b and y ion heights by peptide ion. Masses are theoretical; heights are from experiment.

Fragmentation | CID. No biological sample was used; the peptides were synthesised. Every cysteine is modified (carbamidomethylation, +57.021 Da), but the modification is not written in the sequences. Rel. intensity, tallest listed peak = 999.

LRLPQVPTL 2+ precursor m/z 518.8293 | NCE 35
233.150: I = 20 <y2+>
270.192: I = 50 <b2+>
330.202: I = 799 <y3+>
383.277: I = 40 <b3+>
402.758: I = 60 <b7++>
429.271: I = 60 <y4+>
453.282: I = 150 <b8++>
608.388: I = 70 <b5+>
654.382: I = 40 <y6+>
707.456: I = 999 <b6+>
767.466: I = 80 <y7+>
905.557: I = 20 <b8+>

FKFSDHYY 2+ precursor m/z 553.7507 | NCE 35
182.081: I = 80 <y1+>
276.171: I = 310 <b2+>
345.145: I = 150 <y2+>
381.682: I = 40 <b6++>
423.239: I = 110 <b3+>
463.214: I = 400 <b7++>
480.217: I = 130 <y7++>
482.203: I = 140 <y3+>
510.271: I = 20 <b4+>
597.230: I = 40 <y4+>
625.298: I = 100 <b5+>
684.262: I = 190 <y5+>
762.357: I = 250 <b6+>
831.331: I = 999 <y6+>
925.420: I = 80 <b7+>
959.426: I = 10 <y7+>

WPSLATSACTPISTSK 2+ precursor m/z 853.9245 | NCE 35
284.139: I = 50 <b2+>
335.193: I = 60 <y3+>
371.171: I = 90 <b3+>
422.225: I = 220 <y4+>
447.223: I = 10 <y8++>
482.742: I = 30 <y9++>
484.255: I = 90 <b4+>
526.258: I = 20 <y10++>
535.309: I = 50 <y5+>
555.293: I = 170 <b5+>
576.782: I = 80 <y11++>
612.300: I = 50 <y12++>
632.361: I = 460 <y6+>
656.340: I = 80 <b6+>
668.842: I = 20 <y13++>
712.359: I = 40 <y14++>
733.409: I = 290 <y7+>
743.372: I = 70 <b7+>
760.885: I = 519 <y15++>
814.409: I = 110 <b8+>
893.440: I = 579 <y8+>
964.477: I = 529 <y9+>
974.440: I = 80 <b9+>
1051.509: I = 759 <y10+>
1075.488: I = 130 <b10+>
1152.557: I = 999 <y11+>
1172.541: I = 20 <b11+>
1223.594: I = 769 <y12+>
1285.625: I = 150 <b12+>
1336.678: I = 240 <y13+>
1372.657: I = 40 <b13+>
1423.710: I = 330 <y14+>
1473.704: I = 30 <b14+>
1520.762: I = 60 <y15+>
1560.736: I = 40 <b15+>

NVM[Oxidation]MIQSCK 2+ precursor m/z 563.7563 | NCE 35
214.119: I = 140 <b2+>
307.143: I = 80 <y2+>
361.154: I = 230 <b3+>
394.175: I = 470 <y3+>
457.201: I = 260 <y7++>
492.194: I = 210 <b4+>
506.735: I = 450 <y8++>
522.234: I = 629 <y4+>
605.279: I = 450 <b5+>
635.318: I = 230 <y5+>
733.337: I = 230 <b6+>
766.359: I = 440 <y6+>
820.369: I = 70 <b7+>
913.394: I = 999 <y7+>
980.400: I = 90 <b8+>

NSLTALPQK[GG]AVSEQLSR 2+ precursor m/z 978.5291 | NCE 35
315.166: I = 10 <b3+>
375.235: I = 10 <y3+>
416.214: I = 20 <b4+>
487.251: I = 30 <b5+>
503.294: I = 40 <y4+>
566.309: I = 10 <y9++>
600.335: I = 60 <b6+>
632.336: I = 30 <y5+>
678.865: I = 190 <y11++>
719.368: I = 170 <y6+>
735.407: I = 80 <y12++>
770.926: I = 30 <y13++>
818.437: I = 60 <y7+>
821.450: I = 80 <y14++>
877.992: I = 50 <y15++>
889.474: I = 100 <y8+>
921.508: I = 110 <y16++>
1067.584: I = 20 <b9+>
1131.612: I = 50 <y9+>
1138.621: I = 10 <b10+>
1237.690: I = 40 <b11+>
1259.670: I = 20 <y10+>
1324.722: I = 10 <b12+>
1356.723: I = 999 <y11+>
1453.765: I = 20 <b13+>
1469.807: I = 120 <y12+>
1540.844: I = 40 <y13+>
1641.892: I = 30 <y14+>
1694.907: I = 10 <b15+>
1781.939: I = 10 <b16+>

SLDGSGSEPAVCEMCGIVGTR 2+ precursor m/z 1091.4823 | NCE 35
333.188: I = 50 <y3+>
432.257: I = 80 <y4+>
602.362: I = 60 <y6+>
725.336: I = 60 <y13++>
733.300: I = 90 <b8+>
762.393: I = 100 <y7+>
789.857: I = 30 <y14++>
861.884: I = 20 <y16++>
893.433: I = 70 <y8+>
901.390: I = 50 <b10+>
905.400: I = 30 <y17++>
933.911: I = 110 <y18++>
991.424: I = 90 <y19++>
1000.458: I = 160 <b11+>
1022.476: I = 110 <y9+>
1047.966: I = 20 <y20++>
1160.489: I = 30 <b12+>
1182.506: I = 509 <y10+>
1281.575: I = 130 <y11+>
1289.531: I = 40 <b13+>
1352.612: I = 30 <y12+>
1420.572: I = 50 <b14+>
1449.665: I = 999 <y13+>
1578.707: I = 80 <y14+>
1580.603: I = 20 <b15+>
1665.739: I = 40 <y15+>
1722.761: I = 30 <y16+>
1750.708: I = 70 <b17+>
1849.776: I = 100 <b18+>

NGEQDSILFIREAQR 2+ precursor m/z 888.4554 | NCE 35
374.215: I = 50 <y3+>
503.257: I = 50 <y4+>
516.801: I = 20 <y8++>
544.200: I = 10 <b5+>
573.343: I = 20 <y9++>
616.859: I = 999 <y10++>
659.358: I = 20 <y5+>
674.373: I = 30 <y11++>
738.402: I = 190 <y12++>
772.442: I = 10 <y6+>
802.923: I = 30 <y13++>
831.434: I = 40 <y14++>
857.400: I = 40 <b8+>
919.511: I = 20 <y7+>
1032.595: I = 20 <y8+>
1232.711: I = 10 <y10+>
1273.654: I = 20 <b11+>
1402.696: I = 40 <b12+>
1473.733: I = 10 <b13+>
1601.792: I = 50 <b14+>

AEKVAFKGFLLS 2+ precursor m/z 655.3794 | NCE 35
201.087: I = 22 <b2+>
219.134: I = 33 <y2+>
329.182: I = 87 <b3+>
428.250: I = 326 <b4+>
441.758: I = 33 <y8++>
479.286: I = 22 <y4+>
491.292: I = 43 <y9++>
499.287: I = 206 <b5+>
536.308: I = 33 <y5+>
546.316: I = 152 <b10++>
555.340: I = 369 <y10++>
602.858: I = 999 <b11++>
619.861: I = 65 <y11++>
646.356: I = 402 <b6+>
664.403: I = 130 <y6+>
774.451: I = 109 <b7+>
811.471: I = 217 <y7+>
831.472: I = 22 <b8+>
882.508: I = 532 <y8+>
978.541: I = 76 <b9+>
981.577: I = 358 <y9+>
1091.625: I = 174 <b10+>
1109.672: I = 22 <y10+>
1204.709: I = 11 <b11+>

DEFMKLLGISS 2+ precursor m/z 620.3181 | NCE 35
193.082: I = 155 <y2+>
245.077: I = 89 <b2+>
363.187: I = 178 <y4+>
392.145: I = 111 <b3+>
439.228: I = 22 <b7++>
476.271: I = 89 <y5+>
498.283: I = 111 <y9++>
523.186: I = 111 <b4+>
524.281: I = 200 <b9++>
562.805: I = 133 <y10++>
567.797: I = 999 <b10++>
589.356: I = 200 <y6+>
651.281: I = 44 <b5+>
717.451: I = 133 <y7+>
764.365: I = 89 <b6+>
848.491: I = 155 <y8+>
877.449: I = 666 <b7+>
934.470: I = 89 <b8+>
995.559: I = 155 <y9+>
1047.554: I = 733 <b9+>
1134.586: I = 67 <b10+>

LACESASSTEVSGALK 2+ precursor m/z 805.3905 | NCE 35
260.197: I = 50 <y2+>
331.234: I = 50 <y3+>
345.159: I = 100 <b3+>
388.255: I = 150 <y4+>
446.243: I = 60 <y9++>
474.202: I = 120 <b4+>
475.287: I = 490 <y5+>
489.759: I = 30 <y10++>
525.277: I = 30 <y11++>
561.234: I = 90 <b5+>
568.793: I = 30 <y12++>
574.356: I = 280 <y6+>
632.271: I = 250 <b6+>
633.315: I = 60 <y13++>
703.398: I = 310 <y7+>
713.330: I = 659 <y14++>
719.303: I = 250 <b7+>
748.849: I = 110 <y15++>
891.478: I = 490 <y9+>
907.383: I = 40 <b9+>
978.510: I = 999 <y10+>
1036.425: I = 70 <b10+>
1049.547: I = 500 <y11+>
1135.494: I = 150 <b11+>
1136.579: I = 539 <y12+>
1222.526: I = 100 <b12+>
1265.622: I = 240 <y13+>
1279.547: I = 40 <b13+>
1350.584: I = 60 <b14+>
1425.653: I = 40 <y14+>
1463.668: I = 170 <b15+>

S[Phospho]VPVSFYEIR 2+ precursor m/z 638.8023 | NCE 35
267.074: I = 30 <b2+>
288.203: I = 20 <y2+>
417.246: I = 30 <y3+>
463.195: I = 30 <b4+>
505.769: I = 999 <y8++>
580.309: I = 70 <y4+>
727.377: I = 50 <y5+>
814.409: I = 110 <y6+>
913.478: I = 10 <y7+>
1010.531: I = 180 <y8+>

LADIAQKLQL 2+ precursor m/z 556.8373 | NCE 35
185.128: I = 30 <b2+>
260.160: I = 80 <y2+>
300.155: I = 130 <b3+>
370.719: I = 40 <b7++>
373.245: I = 20 <y3+>
413.239: I = 190 <b4+>
427.261: I = 90 <b8++>
464.777: I = 40 <y8++>
484.277: I = 130 <b5+>
491.290: I = 999 <b9++>
500.295: I = 30 <y9++>
501.340: I = 100 <y4+>
612.335: I = 130 <b6+>
629.398: I = 160 <y5+>
700.435: I = 260 <y6+>
740.430: I = 60 <b7+>
813.519: I = 40 <y7+>
853.514: I = 280 <b8+>
928.546: I = 90 <y8+>
981.573: I = 50 <b9+>

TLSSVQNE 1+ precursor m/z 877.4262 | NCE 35
262.103: I = 30 <y2+>
302.171: I = 30 <b3+>
389.203: I = 40 <b4+>
390.162: I = 939 <y3+>
488.271: I = 270 <b5+>
489.230: I = 240 <y4+>
576.262: I = 220 <y5+>
616.330: I = 539 <b6+>
663.294: I = 999 <y6+>
730.373: I = 619 <b7+>
776.378: I = 20 <y7+>

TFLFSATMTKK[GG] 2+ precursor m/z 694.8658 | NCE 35
249.123: I = 320 <b2+>
261.156: I = 250 <y1+>
361.697: I = 10 <y5++>
362.207: I = 400 <b3+>
389.251: I = 270 <y2+>
397.215: I = 40 <y6++>
440.731: I = 20 <y7++>
490.298: I = 470 <y3+>
509.276: I = 160 <b4+>
514.266: I = 110 <y8++>
564.792: I = 30 <b10++>
570.808: I = 420 <y9++>
596.308: I = 90 <b5+>
621.339: I = 529 <y4+>
644.342: I = 70 <y10++>
667.345: I = 250 <b6+>
722.387: I = 839 <y5+>
768.393: I = 80 <b7+>
793.424: I = 490 <y6+>
880.456: I = 999 <y7+>
899.433: I = 90 <b8+>
1000.481: I = 90 <b9+>
1027.524: I = 679 <y8+>
1128.576: I = 110 <b10+>
1140.608: I = 280 <y9+>